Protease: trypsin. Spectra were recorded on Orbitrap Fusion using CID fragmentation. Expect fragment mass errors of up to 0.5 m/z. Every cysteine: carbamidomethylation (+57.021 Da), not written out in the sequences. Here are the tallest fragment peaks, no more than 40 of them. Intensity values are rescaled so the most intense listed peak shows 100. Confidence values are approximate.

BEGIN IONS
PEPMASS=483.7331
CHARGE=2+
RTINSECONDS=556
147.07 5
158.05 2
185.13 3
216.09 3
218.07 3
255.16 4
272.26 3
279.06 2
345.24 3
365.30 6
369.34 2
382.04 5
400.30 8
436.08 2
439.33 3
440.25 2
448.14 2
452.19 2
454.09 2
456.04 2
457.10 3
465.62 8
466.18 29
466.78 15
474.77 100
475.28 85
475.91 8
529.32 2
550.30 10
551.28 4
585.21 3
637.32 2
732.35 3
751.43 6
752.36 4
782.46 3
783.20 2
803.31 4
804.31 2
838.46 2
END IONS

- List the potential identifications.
  QSGGSGQFAK (prob. 99%)

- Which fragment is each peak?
  147.07 y1; 218.07 y2; 365.30 y3; 550.30 y5; 637.32 y6; 751.43 y8; 838.46 y9; 216.09 b2; 255.16 b3-18; 400.30 b5-17; 456.04 b6-18; 457.10 b6-17; 585.21 b7-17; 732.35 b8-17; 803.31 b9-17; 474.77 parent-18^2+; 551.28 y5 isotope; 752.36 y8 isotope; 804.31 b9-17 isotope